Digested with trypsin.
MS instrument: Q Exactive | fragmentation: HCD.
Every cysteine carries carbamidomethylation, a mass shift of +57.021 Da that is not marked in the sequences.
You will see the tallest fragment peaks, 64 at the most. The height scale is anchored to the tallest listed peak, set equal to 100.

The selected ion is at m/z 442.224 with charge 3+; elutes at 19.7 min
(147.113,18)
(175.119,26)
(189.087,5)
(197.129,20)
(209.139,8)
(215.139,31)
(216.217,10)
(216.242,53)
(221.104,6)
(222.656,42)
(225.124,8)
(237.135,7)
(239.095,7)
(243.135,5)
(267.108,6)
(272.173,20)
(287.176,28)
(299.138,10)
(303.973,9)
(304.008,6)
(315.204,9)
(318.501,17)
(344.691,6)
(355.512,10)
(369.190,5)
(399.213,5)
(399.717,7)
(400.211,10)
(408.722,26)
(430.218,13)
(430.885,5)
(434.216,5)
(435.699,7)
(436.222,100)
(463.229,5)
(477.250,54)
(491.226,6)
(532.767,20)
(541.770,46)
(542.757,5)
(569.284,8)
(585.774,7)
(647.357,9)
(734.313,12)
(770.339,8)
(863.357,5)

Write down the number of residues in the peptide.
Residue count: 10.

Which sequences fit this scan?
1. ELEHQDELRR (99%)

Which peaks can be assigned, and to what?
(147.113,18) [?]
(175.119,26) [y1]
(189.087,5) [?]
(197.129,20) [?]
(209.139,8) [?]
(215.139,31) [a2]
(216.217,10) [?]
(216.242,53) [?]
(221.104,6) [?]
(222.656,42) [y3 2+]
(225.124,8) [b2-H2O]
(237.135,7) [?]
(239.095,7) [?]
(243.135,5) [b2]
(267.108,6) [int. EH]
(272.173,20) [?]
(287.176,28) [y4 2+]
(299.138,10) [?]
(303.973,9) [?]
(304.008,6) [?]
(315.204,9) [?]
(318.501,17) [y7 3+]
(344.691,6) [y5 2+]
(355.512,10) [?]
(369.190,5) [?]
(399.213,5) [y9 3+]
(399.717,7) [y6-H2O 2+]
(400.211,10) [y6-NH3 2+]
(408.722,26) [y6 2+]
(430.218,13) [?]
(430.885,5) [?]
(434.216,5) [?]
(435.699,7) [?]
(436.222,100) [parent-H2O 3+]
(463.229,5) [?]
(477.250,54) [y7 2+]
(491.226,6) [b4-H2O]
(532.767,20) [y8-H2O 2+]
(541.770,46) [y8 2+]
(542.757,5) [?]
(569.284,8) [?]
(585.774,7) [?]
(647.357,9) [?]
(734.313,12) [b6-H2O]
(770.339,8) [?]
(863.357,5) [b7-H2O]